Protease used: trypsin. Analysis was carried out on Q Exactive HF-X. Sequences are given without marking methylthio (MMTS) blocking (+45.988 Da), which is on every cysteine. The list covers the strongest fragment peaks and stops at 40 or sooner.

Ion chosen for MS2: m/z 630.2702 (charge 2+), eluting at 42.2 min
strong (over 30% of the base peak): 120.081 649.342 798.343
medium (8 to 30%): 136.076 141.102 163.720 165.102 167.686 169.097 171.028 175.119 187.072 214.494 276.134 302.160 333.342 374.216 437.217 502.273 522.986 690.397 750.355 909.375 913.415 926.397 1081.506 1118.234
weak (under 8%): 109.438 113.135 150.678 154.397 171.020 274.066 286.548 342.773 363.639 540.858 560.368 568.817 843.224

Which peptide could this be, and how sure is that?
{"ADFQCFQQAR": "near certain, 99%"}

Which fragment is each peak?
F immonium 120.081; y1 175.119; b2 187.072; internal FQ 276.134; y3 374.216; y4 502.273; y5 649.342; y6 798.343; y7-NH3 909.375; y7 926.397

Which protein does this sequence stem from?
Collagen alpha-1(XVIII) chain (Col18a1, P39061), residues 1619 to 1628; number of other genes with the same peptide: 1.

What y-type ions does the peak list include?
y1, y3, y4, y5, y6 and y7.